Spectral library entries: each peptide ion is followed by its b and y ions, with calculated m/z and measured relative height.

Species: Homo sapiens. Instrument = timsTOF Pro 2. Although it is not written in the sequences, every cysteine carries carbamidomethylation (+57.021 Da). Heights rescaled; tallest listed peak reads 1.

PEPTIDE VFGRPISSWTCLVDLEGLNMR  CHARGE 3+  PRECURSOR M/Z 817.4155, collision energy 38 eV
420.202|0.406 [y3];
460.267|0.293 [b4];
474.234|0.481 [y8^2+];
515.777|0.346 [b9^2+];
523.769|0.090 [y9^2+];
533.286|0.714 [y4];
566.301|0.504 [b10^2+];
590.308|0.504 [y5];
646.316|0.466 [b11^2+];
660.326|0.075 [y11^2+];
670.404|0.323 [b6];
702.858|0.083 [b12^2+];
719.350|0.797 [y6];
752.392|0.256 [b13^2+];
757.436|0.180 [b7];
809.906|0.436 [b14^2+];
832.435|0.594 [y7];
844.468|0.226 [b8];
866.448|0.331 [b15^2+];
947.461|0.609 [y8];
947.464|1.000 [y16^2+];
1030.547|0.398 [b9];
1046.530|0.842 [y9];
1102.551|0.195 [y19^2+];
1131.595|0.451 [b10];
1159.614|0.323 [y10];
1176.085|0.083 [y20^2+];
1291.625|0.444 [b11];
1319.645|0.384 [y11];
1404.709|0.421 [b12];
1618.805|0.083 [b14]

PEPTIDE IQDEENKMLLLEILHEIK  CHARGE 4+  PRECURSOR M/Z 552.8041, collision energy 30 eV
389.239|1.000 [y3];
526.298|0.635 [y4];
554.342|0.446 [y9^2+];
639.382|0.378 [y5];
752.466|0.135 [y6];
881.509|0.216 [y7];
994.593|0.541 [y8]

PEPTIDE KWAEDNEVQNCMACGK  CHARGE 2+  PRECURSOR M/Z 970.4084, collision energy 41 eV
435.202|0.419 [y4];
566.242|1.000 [y5];
630.288|0.387 [b5];
726.273|0.903 [y6];
840.316|0.436 [y7];
968.375|0.194 [y8];
972.442|0.339 [b8];
1067.443|0.532 [y9];
1100.501|0.629 [b9];
1196.486|0.597 [y10];
1214.544|0.645 [b10];
1625.635|0.887 [y14]

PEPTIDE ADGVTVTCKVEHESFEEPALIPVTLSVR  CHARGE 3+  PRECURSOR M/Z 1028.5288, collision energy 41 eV
343.161|0.295 [b4];
361.219|0.380 [y3];
444.209|0.326 [b5];
575.351|0.287 [y5];
583.369|0.078 [y11^2+];
644.325|0.395 [b7];
649.314|0.085 [b12^2+];
713.835|0.194 [b13^2+];
757.351|0.395 [b14^2+];
771.472|0.837 [y7];
830.885|0.217 [b15^2+];
884.556|0.372 [y8];
895.407|0.512 [b16^2+];
959.928|1.000 [b17^2+];
997.640|0.488 [y9];
1008.454|0.434 [b18^2+];
1027.034|0.512 [y18^2+];
1031.519|0.209 [b10];
1043.973|0.465 [b19^2+];
1068.678|0.085 [y10];
1100.515|0.395 [b20^2+];
1157.057|0.078 [b21^2+];
1165.730|0.395 [y11];
1271.155|0.380 [y22^2+];
1294.773|0.287 [y12];
1371.213|0.411 [y24^2+];
1423.816|0.597 [y13]

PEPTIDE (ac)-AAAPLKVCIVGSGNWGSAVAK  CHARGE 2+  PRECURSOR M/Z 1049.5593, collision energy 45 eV
256.129|0.167 [b3];
353.182|0.450 [b4];
475.287|0.517 [y5];
532.309|1.000 [y6];
693.429|0.750 [b7];
1065.613|0.733 [b10];
1122.634|0.367 [b11];
1132.575|0.733 [y12];
1405.689|0.967 [y14];
1504.758|0.167 [y15]

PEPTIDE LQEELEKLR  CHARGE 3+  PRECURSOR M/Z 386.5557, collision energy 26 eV
288.203|0.731 [y2];
416.298|0.436 [y3];
545.341|1.000 [y4];
658.425|0.436 [y5];
787.467|0.256 [y6];
916.510|0.295 [y7]

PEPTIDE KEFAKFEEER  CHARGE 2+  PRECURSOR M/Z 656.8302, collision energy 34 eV
304.162|0.947 [y2];
433.204|0.526 [y3];
562.247|0.842 [y4];
751.414|0.145 [b6];
880.456|0.132 [b7];
1009.499|0.474 [b8];
1055.516|1.000 [y8];
1138.542|0.382 [b9]

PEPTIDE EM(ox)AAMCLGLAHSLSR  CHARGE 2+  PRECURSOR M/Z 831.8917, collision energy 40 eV
419.159|1.000 [b4];
462.267|0.654 [y4];
670.363|0.603 [y6];
1113.583|0.128 [y10];
1244.624|0.141 [y11];
1288.548|0.141 [b12]